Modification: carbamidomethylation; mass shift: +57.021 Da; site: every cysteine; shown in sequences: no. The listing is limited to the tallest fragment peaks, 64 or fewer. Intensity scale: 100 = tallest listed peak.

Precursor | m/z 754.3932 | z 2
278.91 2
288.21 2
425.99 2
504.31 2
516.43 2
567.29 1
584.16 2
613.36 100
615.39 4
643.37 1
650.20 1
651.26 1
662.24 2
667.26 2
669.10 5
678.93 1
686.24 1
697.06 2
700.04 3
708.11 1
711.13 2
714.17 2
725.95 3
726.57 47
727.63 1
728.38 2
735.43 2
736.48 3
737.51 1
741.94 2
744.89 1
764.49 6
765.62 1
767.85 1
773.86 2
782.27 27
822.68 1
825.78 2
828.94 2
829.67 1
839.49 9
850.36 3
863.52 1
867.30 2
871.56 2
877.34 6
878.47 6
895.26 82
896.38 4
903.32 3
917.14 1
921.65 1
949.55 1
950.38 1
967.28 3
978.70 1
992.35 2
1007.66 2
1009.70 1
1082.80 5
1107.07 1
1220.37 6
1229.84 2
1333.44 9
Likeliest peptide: DYFDQILPDIIR (very high)
Modified residues: none
Precursor mass error: +0.0 ppm
Intensity explained: 77%
Bond coverage: 8 of 11
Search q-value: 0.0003
Observed mass: 1506.772 Da
Order not fixed by the main ion series: D1-Y2, D4-Q5, D9-I10
Explained peaks: 613.36 (y5); 895.26 (b7); 726.57 (y6); 782.27 (b6); 839.49 (y7); 1333.44 (b11); 877.34 (b7-H2O); 1220.37 (b10); 669.10 (b5); 615.39 (y10 2+); 896.38 (b7 M+1); 288.21 (y2); 867.30 (a7); 425.99 (b3); 516.43 (y4); 727.63 (y6 M+1)

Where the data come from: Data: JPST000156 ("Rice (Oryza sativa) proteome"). Species: Oryza sativa. Sample conditions: material: undifferentiated cultured cells; extract: tryptic digest. The sample was digested using trypsin. Mass spectrometer used: LTQ Orbitrap. Fragment masses are of low resolution, good to about 0.5 m/z.